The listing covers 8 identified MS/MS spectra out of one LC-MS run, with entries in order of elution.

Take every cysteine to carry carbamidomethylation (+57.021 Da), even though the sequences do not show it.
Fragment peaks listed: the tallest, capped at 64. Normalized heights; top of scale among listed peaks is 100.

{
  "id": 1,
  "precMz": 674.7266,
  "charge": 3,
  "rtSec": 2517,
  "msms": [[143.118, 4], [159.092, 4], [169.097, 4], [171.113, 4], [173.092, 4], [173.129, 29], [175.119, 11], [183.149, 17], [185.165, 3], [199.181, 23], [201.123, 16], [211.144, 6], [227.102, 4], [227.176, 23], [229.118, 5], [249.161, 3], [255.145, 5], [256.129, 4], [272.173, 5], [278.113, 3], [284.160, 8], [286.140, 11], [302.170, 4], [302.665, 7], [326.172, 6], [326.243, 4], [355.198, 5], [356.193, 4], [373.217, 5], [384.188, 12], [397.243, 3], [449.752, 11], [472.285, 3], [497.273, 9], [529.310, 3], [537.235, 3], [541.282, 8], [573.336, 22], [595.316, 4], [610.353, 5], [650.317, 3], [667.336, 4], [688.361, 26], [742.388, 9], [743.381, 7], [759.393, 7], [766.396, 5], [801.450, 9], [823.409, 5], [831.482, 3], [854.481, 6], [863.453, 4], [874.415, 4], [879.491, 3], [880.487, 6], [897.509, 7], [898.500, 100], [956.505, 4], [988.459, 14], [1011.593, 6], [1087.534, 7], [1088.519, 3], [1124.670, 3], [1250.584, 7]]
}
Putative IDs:
  LLVSTPSAQLIPLDTVTPR picked at isotope +1 - very strong
Modified residues: none
Calculated monoisotopic mass: 2020.1568 Da
Interpreted peaks:
175.119: y1+
272.173: y2+
373.217: y3+
472.285: y4+
573.336: y5+
688.361: y6+
801.450: y7+
898.500: y8+
449.752: y8++
1011.593: y9+
1124.670: y10+
227.176: b2+
326.243: b3+
897.509: b9+
255.145: y2-NH3+
356.193: y3-NH3+
879.491: b9-H2O+
880.487: b9-NH3+
199.181: a2+
173.129: int TV-CO
183.149: int IP-CO
201.123: int TV
211.144: int IP
229.118: int LD
256.129: int PSA
284.160: int TVT-H2O
286.140: int STP
302.170: int TVT
326.172: int PLD
384.188: int PSAQ
497.273: int PSAQL
610.353: int PSAQLI

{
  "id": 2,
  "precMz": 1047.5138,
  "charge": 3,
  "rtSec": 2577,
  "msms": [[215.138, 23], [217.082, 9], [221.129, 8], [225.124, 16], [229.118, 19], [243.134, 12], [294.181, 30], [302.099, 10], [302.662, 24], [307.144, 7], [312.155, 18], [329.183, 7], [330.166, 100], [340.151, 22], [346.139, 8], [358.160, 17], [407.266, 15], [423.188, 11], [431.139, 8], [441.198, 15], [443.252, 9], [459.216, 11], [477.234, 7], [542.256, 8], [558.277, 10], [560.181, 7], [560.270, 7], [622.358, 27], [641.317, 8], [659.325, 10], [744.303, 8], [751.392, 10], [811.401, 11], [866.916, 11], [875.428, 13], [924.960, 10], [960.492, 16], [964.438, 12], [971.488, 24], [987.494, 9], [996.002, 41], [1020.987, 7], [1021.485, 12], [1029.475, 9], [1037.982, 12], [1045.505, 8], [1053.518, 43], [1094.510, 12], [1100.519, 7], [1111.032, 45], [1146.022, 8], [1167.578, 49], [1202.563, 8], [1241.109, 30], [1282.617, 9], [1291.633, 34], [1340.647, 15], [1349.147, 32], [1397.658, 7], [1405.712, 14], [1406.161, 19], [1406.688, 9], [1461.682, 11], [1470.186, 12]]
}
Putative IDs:
  TVELDTFLDDAAVQHREVEGYESQLFK picked at isotope +1 - very strong
Modified residues: none
Calculated monoisotopic mass: 3138.5146 Da
Interpreted peaks:
294.181: y2+
407.266: y3+
622.358: y5+
751.392: y6+
971.488: y8+
1100.519: y9+
811.401: y13++
875.428: y14++
924.960: y15++
960.492: y16++
996.002: y17++
1053.518: y18++
1111.032: y19++
1167.578: y20++
1241.109: y21++
1291.633: y22++
1349.147: y23++
330.166: b3+
443.252: b4+
558.277: b5+
659.325: b6+
542.256: y9-NH3++
866.916: y14-NH3++
987.494: y17-NH3++
1282.617: y22-H2O++
1461.682: y25-NH3++
312.155: b3-H2O+
641.317: b6-H2O+
1202.563: b11-H2O+
215.138: int EL-CO
217.082: int DT
225.124: int EL-H2O
229.118: int VE
243.134: int EL
302.099: int DDA
329.183: int SQL
340.151: int ELD-H2O
358.160: int ELD
477.234: int LDTF

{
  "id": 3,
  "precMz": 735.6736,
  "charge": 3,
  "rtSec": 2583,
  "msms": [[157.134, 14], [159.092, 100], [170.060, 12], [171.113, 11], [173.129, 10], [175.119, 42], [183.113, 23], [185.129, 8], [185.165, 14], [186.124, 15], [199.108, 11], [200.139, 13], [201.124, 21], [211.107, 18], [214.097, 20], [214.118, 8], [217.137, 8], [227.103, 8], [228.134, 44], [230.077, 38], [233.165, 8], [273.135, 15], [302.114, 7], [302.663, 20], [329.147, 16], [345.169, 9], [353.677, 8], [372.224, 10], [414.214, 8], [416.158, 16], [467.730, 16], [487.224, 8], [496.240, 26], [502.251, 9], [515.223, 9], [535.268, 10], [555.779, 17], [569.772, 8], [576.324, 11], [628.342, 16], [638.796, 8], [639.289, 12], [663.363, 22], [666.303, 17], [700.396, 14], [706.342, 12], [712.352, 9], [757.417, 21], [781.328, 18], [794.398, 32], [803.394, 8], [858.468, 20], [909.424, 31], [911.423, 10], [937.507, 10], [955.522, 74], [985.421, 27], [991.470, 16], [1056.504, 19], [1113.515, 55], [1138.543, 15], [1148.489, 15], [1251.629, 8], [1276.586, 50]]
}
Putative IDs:
  INWWDNVYGFDMSCIRK picked at isotope +1 - very strong
Modified residues: only the fixed ones
Calculated monoisotopic mass: 2202.9979 Da
Interpreted peaks:
576.324: y4+
663.363: y5+
794.398: y6+
909.424: y7+
1056.504: y8+
1113.515: y9+
1276.586: y10+
638.796: y10++
228.134: b2+
414.214: b3+
211.107: b2-NH3+
200.139: a2+
329.147: int DNV
416.158: int WDN
515.223: int WDNV
159.092: immonium W

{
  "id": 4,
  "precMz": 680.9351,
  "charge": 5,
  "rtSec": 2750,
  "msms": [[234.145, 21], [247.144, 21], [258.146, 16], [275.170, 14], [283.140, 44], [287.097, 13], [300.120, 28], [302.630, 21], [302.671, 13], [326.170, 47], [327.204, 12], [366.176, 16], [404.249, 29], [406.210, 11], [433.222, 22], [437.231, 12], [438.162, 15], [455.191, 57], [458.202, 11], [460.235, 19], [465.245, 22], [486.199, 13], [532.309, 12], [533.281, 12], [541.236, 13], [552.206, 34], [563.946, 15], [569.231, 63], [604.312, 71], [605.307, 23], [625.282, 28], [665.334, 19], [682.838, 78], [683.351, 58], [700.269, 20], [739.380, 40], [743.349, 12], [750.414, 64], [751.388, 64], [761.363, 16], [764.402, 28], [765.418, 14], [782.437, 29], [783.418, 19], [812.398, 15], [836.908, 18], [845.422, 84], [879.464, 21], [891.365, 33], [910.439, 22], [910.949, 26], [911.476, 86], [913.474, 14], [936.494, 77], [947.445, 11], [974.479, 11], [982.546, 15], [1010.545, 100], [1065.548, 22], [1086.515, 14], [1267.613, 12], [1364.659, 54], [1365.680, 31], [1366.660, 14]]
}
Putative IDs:
  VFWIHVEVPGQGDNMPDLPSDWKFPTMQK picked at isotope +2 - strong
Modified residues: none
Calculated monoisotopic mass: 3397.6264 Da
Interpreted peaks:
275.170: y2+
406.210: y3+
604.312: y5+
751.388: y6+
879.464: y7+
1065.548: y8+
533.281: y8++
1267.613: y10+
1364.659: y11+
682.838: y11++
739.380: y12++
845.422: y14++
563.946: y14+++
910.949: y15++
247.144: b2+
433.222: b3+
782.437: b6+
911.476: b7+
1010.545: b8+
258.146: y2-NH3+
836.908: y14-NH3++
982.546: a8+
283.140: int PGQ
287.097: int GDN
300.120: int PSD
326.170: int EVP
366.176: int HVE
437.231: int WIH
455.191: int PGQGD
465.245: int HVEV
486.199: int PSDW
569.231: int PGQGDN
625.282: int PDLPSD
761.363: int PSDWKF

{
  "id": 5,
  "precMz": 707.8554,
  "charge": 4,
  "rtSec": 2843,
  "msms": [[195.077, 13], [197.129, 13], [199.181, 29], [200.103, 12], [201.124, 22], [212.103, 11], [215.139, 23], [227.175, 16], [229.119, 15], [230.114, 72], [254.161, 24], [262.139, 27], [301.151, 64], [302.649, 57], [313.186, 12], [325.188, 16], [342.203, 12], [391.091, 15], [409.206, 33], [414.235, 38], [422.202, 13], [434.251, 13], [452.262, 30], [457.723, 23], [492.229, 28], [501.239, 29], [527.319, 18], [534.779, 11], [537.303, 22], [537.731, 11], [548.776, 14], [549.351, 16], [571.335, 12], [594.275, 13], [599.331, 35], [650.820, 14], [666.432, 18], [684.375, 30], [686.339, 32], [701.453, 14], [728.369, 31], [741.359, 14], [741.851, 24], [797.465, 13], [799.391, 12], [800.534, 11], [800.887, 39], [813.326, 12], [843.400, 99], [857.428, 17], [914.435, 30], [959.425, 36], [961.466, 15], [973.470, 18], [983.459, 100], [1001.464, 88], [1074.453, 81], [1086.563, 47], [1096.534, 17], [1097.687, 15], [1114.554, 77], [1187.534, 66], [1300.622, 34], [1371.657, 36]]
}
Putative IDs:
  RPPTFEDASLITQALLDCDFKFDK picked at isotope +1 - very strong
Modified residues: only the fixed ones
Calculated monoisotopic mass: 2826.3898 Da
Interpreted peaks:
262.139: y2+
409.206: y3+
537.303: y4+
684.375: y5+
799.391: y6+
959.425: y7+
1074.453: y8+
537.731: y8++
1187.534: y9+
594.275: y9++
1300.622: y10+
650.820: y10++
1371.657: y11+
686.339: y11++
800.887: y13++
857.428: y14++
254.161: b2+
452.262: b4+
599.331: b5+
728.369: b6+
843.400: b7+
422.202: b7++
914.435: b8+
457.723: b8++
1001.464: b9+
501.239: b9++
1114.554: b10+
741.359: y12-H2O++
741.851: y12-NH3++
434.251: b4-H2O+
983.459: b9-H2O+
492.229: b9-H2O++
1096.534: b10-H2O+
548.776: b10-H2O++
571.335: a5+
973.470: a9+
1086.563: a10+
197.129: int IT-H2O
199.181: int LI-CO
200.103: int QA
201.124: int SL
212.103: int TQ-H2O
215.139: int IT
227.175: int LI
229.119: int LD
230.114: int TQ
301.151: int TQA
313.186: int QAL
342.203: int LLD
391.091: int DCD
414.235: int ITQA

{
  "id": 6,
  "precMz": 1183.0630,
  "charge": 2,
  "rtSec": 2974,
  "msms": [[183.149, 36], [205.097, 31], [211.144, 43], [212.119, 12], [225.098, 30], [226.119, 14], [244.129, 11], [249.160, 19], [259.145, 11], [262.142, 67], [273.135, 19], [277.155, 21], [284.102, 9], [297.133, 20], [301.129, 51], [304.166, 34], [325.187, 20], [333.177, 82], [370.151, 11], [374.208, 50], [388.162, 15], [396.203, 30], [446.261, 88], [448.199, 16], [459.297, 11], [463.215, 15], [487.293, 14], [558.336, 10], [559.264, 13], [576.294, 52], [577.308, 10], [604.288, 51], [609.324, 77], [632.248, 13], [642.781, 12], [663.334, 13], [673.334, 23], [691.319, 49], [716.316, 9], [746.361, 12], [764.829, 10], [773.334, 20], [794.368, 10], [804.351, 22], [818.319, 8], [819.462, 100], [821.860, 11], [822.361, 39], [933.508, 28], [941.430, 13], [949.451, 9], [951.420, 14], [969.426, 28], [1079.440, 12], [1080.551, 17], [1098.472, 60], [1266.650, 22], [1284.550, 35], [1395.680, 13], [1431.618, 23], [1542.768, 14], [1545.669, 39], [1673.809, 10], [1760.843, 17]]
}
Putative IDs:
  FGVYHSMFEWFNPLYLADK picked at isotope +1 - very strong
Modified residues: none
Calculated monoisotopic mass: 2363.1085 Da
Interpreted peaks:
262.142: y2+
333.177: y3+
446.261: y4+
609.324: y5+
819.462: y7+
933.508: y8+
1266.650: y10+
1542.768: y12+
1673.809: y13+
1760.843: y14+
949.451: y15++
205.097: b2+
304.166: b3+
604.288: b5+
691.319: b6+
822.361: b7+
969.426: b8+
1098.472: b9+
1284.550: b10+
642.781: b10++
1431.618: b11+
716.316: b11++
1545.669: b12+
773.334: b12++
821.860: b13++
244.129: y2-H2O+
804.351: b7-H2O+
951.420: b8-H2O+
764.829: b12-NH3++
576.294: a5+
794.368: a7+
941.430: a8+
183.149: int PL-CO
211.144: int PL
225.098: int HS
249.160: int LY-CO
273.135: int YH-CO
277.155: int LY
301.129: int YH
325.187: int NPL
370.151: int YHS-H2O
374.208: int PLY
388.162: int YHS
448.199: int WFN
463.215: int YLAD
487.293: int PLYL

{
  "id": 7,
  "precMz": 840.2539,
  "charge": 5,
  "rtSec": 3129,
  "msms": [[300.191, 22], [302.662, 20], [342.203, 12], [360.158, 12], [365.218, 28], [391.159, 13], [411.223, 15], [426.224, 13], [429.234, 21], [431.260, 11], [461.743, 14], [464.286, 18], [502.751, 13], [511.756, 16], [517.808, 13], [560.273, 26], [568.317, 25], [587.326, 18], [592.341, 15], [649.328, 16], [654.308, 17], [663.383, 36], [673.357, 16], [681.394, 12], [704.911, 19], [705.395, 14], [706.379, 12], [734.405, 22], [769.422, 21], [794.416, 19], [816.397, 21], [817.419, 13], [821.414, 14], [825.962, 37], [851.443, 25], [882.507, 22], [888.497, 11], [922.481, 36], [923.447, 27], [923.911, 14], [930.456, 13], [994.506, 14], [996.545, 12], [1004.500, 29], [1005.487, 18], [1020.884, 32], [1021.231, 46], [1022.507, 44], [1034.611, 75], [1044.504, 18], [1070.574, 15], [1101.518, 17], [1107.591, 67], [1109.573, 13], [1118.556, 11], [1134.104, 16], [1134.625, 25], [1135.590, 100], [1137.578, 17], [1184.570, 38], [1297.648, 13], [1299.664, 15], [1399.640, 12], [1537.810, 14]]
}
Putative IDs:
  GRPYLFSNSLPPAVVGAAMGAFDLLIESSSLPQKLHANVK picked at isotope +2 - strong
Modified residues: none
Calculated monoisotopic mass: 4194.2300 Da
Interpreted peaks:
431.260: y4+
568.317: y5+
681.394: y6+
1034.611: y9+
517.808: y9++
704.911: y13++
1537.810: y14+
769.422: y14++
825.962: y15++
882.507: y16++
996.545: y18++
1134.104: y21++
1020.884: y30+++
587.326: b5+
734.405: b6+
821.414: b7+
411.223: b7++
1022.507: b9+
511.756: b9++
1135.590: b10+
1004.500: b9-H2O+
1005.487: b9-NH3+
502.751: b9-H2O++
1118.556: b10-NH3+
994.506: a9+
1107.591: a10+
342.203: int DLL
365.218: int PPAV
391.159: int GAFD
464.286: int PPAVV

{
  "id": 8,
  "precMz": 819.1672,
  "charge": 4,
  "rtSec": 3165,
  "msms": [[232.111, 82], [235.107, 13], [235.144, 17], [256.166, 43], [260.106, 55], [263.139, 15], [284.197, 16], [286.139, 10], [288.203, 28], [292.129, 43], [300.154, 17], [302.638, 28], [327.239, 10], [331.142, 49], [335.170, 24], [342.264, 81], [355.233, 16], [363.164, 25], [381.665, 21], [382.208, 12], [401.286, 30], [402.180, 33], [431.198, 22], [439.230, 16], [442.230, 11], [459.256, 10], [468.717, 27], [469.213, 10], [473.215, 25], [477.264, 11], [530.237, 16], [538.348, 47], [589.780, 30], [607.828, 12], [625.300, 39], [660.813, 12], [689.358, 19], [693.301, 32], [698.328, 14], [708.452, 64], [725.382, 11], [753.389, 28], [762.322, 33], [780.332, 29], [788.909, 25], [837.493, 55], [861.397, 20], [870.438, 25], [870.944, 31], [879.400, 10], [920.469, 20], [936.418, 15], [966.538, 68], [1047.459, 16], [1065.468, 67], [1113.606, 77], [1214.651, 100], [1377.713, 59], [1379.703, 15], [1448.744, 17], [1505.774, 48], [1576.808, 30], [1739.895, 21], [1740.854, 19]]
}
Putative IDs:
  CVAAAGYSVGEIAALVYAGAYTFEEGLHLIR picked at isotope +2 - very strong
Modified residues: only the fixed ones
Calculated monoisotopic mass: 3270.6383 Da
Interpreted peaks:
288.203: y2+
401.286: y3+
538.348: y4+
708.452: y6+
837.493: y7+
966.538: y8+
1113.606: y9+
1214.651: y10+
607.828: y10++
1377.713: y11+
689.358: y11++
1448.744: y12+
1505.774: y13+
753.389: y13++
1576.808: y14+
788.909: y14++
870.438: y15++
260.106: b2+
331.142: b3+
402.180: b4+
473.215: b5+
530.237: b6+
693.301: b7+
780.332: b8+
879.400: b9+
936.418: b10+
1065.468: b11+
762.322: b8-H2O+
861.397: b9-H2O+
1047.459: b11-H2O+
232.111: a2+
235.107: int YA
235.144: int VY-CO
256.166: int IAA
263.139: int VY
284.197: int ALV
286.139: int VGE
292.129: int AGY
300.154: int GEI
355.233: int AALV
363.164: int AAGY
870.944: y15++ iso1

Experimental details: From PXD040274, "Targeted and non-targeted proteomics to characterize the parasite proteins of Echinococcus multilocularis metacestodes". Derived from Echinococcus multilocularis. The sample: material: metacestode vesicle tissue; method: nanoLC C18, Q Exactive, data-dependent label-free. The digestion used trypsin. Fragmentation: HCD.